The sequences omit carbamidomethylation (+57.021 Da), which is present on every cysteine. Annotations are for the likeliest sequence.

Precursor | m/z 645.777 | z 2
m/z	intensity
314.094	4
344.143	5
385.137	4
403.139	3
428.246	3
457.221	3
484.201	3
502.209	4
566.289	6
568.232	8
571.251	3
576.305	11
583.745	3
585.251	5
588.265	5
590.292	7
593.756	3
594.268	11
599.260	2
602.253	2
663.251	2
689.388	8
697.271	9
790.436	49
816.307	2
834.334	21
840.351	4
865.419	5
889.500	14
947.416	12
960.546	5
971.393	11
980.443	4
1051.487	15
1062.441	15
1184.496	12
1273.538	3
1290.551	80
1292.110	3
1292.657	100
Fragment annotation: 568.232 (y(4)), 697.271 (y(5)), 834.334 (y(6)), 947.416 (y(7)), 1062.441 (y(8)), 588.265 (y(9)^2), 344.143 (b(3)), 457.221 (b(4)), 1290.551 (parent)
Putative IDs:
1. DIDLHEDYDR	near certain, 99%
Mods: none | Calculated monoisotopic mass: 1289.5524 Da | Matched intensity: 34% | Cleavages seen: 6 of 9 | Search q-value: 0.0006 | Protein: DUF8035 domain-containing protein (PDIGIT_LOCUS10536, A0A9W4ULC1) | Taxon: Periconia digitata | Observed mass: 1289.539 Da
Looks chimeric with: ESDAVTINSVTR [z=2] - 502.209 (b(5)), 576.305 (y(5)), 689.388 (y(6)), 790.436 (y(7)), 889.500 (y(8)), 960.546 (y(9))

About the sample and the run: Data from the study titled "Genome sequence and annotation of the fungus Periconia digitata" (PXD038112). In terms of species, the sample is from Periconia digitata. Proteins were digested with trypsin. Run on timsTOF Pro.